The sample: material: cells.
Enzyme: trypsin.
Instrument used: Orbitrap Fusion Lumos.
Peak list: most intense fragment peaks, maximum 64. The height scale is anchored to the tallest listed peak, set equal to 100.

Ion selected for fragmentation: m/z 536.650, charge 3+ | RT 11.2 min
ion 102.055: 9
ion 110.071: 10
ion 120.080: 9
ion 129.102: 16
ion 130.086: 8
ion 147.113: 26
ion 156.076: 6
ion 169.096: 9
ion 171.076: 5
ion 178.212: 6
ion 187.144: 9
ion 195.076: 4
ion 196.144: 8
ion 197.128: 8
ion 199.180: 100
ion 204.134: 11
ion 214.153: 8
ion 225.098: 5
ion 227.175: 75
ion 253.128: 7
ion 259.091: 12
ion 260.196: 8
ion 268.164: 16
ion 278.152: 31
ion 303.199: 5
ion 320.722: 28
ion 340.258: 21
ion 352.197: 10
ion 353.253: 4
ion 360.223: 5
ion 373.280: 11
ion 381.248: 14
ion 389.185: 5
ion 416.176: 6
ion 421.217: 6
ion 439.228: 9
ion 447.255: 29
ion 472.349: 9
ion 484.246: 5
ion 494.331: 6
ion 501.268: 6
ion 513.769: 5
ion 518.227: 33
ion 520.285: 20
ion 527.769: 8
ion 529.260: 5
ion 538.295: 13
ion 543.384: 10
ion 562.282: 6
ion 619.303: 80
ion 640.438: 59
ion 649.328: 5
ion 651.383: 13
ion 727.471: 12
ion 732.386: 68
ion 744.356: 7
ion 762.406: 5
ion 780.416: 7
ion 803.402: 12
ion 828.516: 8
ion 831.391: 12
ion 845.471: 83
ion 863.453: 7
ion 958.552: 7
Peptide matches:
1) TIHSVLETSPAVLLK - secure
Modified residues: none
Elemental formula: C73H126N18O22
Monoisotopic mass: 1606.9294 Da
Share of listed intensity explained: 33%
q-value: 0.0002
Order not fixed by the main ion series: T1-H3
Fragment assignments:
147.113: y1
260.196: y2
373.280: y3
187.144: y3++
472.349: y4
543.384: y5
640.438: y6
320.722: y6++
727.471: y7
828.516: y8
352.197: b3
439.228: b4
538.295: b5
651.383: b6
780.416: b7
129.102: y1-H2O
130.086: y1-NH3
197.128: b2-H2O
421.217: b4-H2O
520.285: b5-H2O
762.406: b7-H2O
863.453: b8-H2O
268.164: int. PAV
381.248: int. PAVL
494.331: int. PAVLL
102.055: imm E
110.071: imm H